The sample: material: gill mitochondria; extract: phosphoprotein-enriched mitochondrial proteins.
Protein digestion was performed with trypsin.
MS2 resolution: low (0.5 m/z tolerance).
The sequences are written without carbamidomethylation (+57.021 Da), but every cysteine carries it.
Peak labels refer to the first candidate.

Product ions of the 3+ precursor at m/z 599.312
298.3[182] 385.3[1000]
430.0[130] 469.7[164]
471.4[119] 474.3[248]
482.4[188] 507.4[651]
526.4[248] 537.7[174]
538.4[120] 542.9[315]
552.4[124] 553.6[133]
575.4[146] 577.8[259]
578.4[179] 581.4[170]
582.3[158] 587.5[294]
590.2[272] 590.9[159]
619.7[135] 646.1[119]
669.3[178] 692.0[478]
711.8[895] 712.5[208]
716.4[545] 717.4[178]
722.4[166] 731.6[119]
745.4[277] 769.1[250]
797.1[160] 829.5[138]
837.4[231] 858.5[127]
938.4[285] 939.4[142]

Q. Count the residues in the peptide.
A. The peptide is 16 residues long.

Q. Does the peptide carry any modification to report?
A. None to report.

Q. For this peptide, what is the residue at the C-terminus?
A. Lysine, symbol K.

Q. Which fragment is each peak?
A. 430.0 b8²⁺, 469.7 y8²⁺, 526.4 y9²⁺, 537.7 b10²⁺, 575.4 y5, 619.7 y11²⁺, 722.4 y6, 731.6 b13-H2O²⁺, 745.4 b7, 797.1 b14²⁺, 837.4 y7, 858.5 b8, 938.4 y8, 939.4 y8 M+1

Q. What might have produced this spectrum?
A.
- IKDMASVLTDFEELGK: 99%

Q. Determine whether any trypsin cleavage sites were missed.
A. After K2; 1 in total.

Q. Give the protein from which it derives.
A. Eukaryotic translation initiation factor 3 subunit C (CGI_10010150, K1P5V7), residues 73 to 88; number of other genes with the same peptide: 2.

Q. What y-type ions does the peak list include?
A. y5, y6, y7, y8, y9 and y11.

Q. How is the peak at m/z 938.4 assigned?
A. Assignment for m/z 938.4: y8, i.e. the last 8 residues (TDFEELGK), charge 1+.